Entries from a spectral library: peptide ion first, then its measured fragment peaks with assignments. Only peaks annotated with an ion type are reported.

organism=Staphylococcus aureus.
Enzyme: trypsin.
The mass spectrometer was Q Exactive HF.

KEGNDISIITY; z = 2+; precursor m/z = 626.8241
(182.081 100) y1,
(136.076 86) imm(Y),
(283.129 80) y2,
(857.437 38) b8,
(215.139 32) internal IT,
(726.340 30) b7-H2O,
(744.352 28) b7,
(187.144 24) internal IT-CO,
(201.124 21) internal IS,
(544.236 20) b5,
(657.320 19) b6,
(199.181 18) internal II-CO,
(265.118 14) y2-H2O,
(240.134 12) b2-H2O,
(173.128 12) internal IS-CO,
(839.427 12) b8-H2O,
(258.145 11) b2,
(227.176 11) internal II,
(197.129 11) internal IT-H2O,
(102.055 10) imm(E),
(829.442 10) a8,
(229.119 8) internal DI,
(87.056 7) imm(N),
(629.329 7) a6,
(315.166 7) b3,
(287.098 7) internal GND,
(840.418 7) b8-NH3,
(183.113 7) internal IS-H2O,
(526.224 7) b5-H2O,
(416.141 6) internal EGND,
(527.210 6) b5-NH3
Assignment confidence: 0.99

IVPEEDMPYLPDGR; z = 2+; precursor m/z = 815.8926
(232.141 100) y2,
(471.173 61) internal PEED,
(136.076 61) imm(Y),
(444.221 50) y4,
(948.460 31) y8,
(175.119 31) y1,
(185.165 28) a2,
(356.145 25) internal PEE,
(1192.532 19) y10,
(347.167 16) y3,
(1418.622 16) y12,
(427.194 15) y4-NH3,
(602.213 13) internal PEEDM,
(1063.493 12) y9
Assignment confidence: 0.99

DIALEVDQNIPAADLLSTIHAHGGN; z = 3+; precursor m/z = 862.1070
(201.124 100) a2,
(300.156 97) b3,
(229.118 94) b2,
(1473.744 87) y15,
(244.093 39) internal DQ,
(893.423 37) y9,
(592.259 33) y6,
(358.136 32) internal DQN,
(355.161 29) internal PAAD,
(1456.721 24) y15-NH3,
(185.129 22) internal IA,
(384.162 20) y4,
(1006.508 20) y10,
(737.376 19) y15²⁺,
(413.240 18) b4,
(243.134 17) internal LE,
(200.140 14) internal NI-CO,
(705.343 14) y7,
(468.246 14) internal PAADL,
(314.171 14) internal ALE,
(542.284 13) b5,
(1119.589 13) y11,
(806.389 13) y8,
(471.220 13) internal DQNI,
(455.200 12) y5,
(243.109 12) internal QN,
(1160.604 11) b22-H2O²⁺,
(240.134 10) internal PAA,
(1234.622 10) y12,
(457.201 10) internal VDQN,
(343.161 10) internal VDQ,
(1305.659 10) y13,
(228.134 9) internal NI,
(1455.736 8) y15-H2O,
(215.139 8) internal TI,
(876.400 8) y9-NH3,
(251.150 7) internal IH,
(209.103 7) internal HA,
(1376.693 7) y14
Assignment confidence: 0.99

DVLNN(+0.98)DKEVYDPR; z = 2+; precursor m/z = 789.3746
(272.172 100) y2,
(175.119 21) y1,
(187.108 13) a2,
(215.103 10) b2,
(255.145 6) y2-NH3,
(929.422 3) b8,
(254.161 3) y2-H2O,
(343.161 3) internal LNN(+0.98),
(158.093 3) y1-NH3,
(228.135 2) internal LN,
(458.188 2) internal LNN(+0.98)D,
(345.104 2) internal NN(+0.98)D,
(328.187 2) b3,
(906.469 2) y7,
(778.373 2) y6,
(1306.582 1) b11,
(230.078 1) internal NN(+0.98),
(911.412 1) b8-H2O,
(1250.565 1) y10,
(1136.523 1) y9,
(244.129 1) internal DK,
(649.333 1) y5,
(1021.496 1) y8,
(1028.492 1) b9,
(112.087 1) imm(R-NH3),
(136.076 1) imm(Y),
(373.173 1) internal DKE,
(488.199 1) internal N(+0.98)DKE
Assignment confidence: 0.95